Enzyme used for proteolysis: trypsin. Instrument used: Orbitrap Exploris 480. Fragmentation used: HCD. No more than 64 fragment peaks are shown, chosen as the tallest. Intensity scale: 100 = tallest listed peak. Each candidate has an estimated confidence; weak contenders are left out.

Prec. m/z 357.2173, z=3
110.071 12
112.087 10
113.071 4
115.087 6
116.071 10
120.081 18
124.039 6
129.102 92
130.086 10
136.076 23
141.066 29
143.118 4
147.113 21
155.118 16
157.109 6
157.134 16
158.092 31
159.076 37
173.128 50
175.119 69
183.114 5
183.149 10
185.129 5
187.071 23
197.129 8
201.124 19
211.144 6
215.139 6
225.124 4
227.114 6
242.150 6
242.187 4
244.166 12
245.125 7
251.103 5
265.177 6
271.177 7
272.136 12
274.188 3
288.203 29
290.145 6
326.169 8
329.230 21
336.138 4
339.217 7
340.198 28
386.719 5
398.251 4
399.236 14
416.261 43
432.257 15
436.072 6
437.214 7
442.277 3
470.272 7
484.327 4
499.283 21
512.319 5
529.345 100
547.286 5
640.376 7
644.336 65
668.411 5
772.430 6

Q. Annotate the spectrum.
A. 175.119 -> y1 +R | 274.188 -> y2 +V | 432.257 -> y4 +SA | 547.286 -> y5 +D | 644.336 -> y6 +P | 772.430 -> y7 +K | 386.719 -> y7(2+) | 185.129 -> b2 +IA | 157.109 -> y1-18 | 158.092 -> y1-17 | 157.134 -> a2 | 112.087 -> immonium R-17

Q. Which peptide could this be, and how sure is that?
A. IALKPDSAVR (prob. 99%)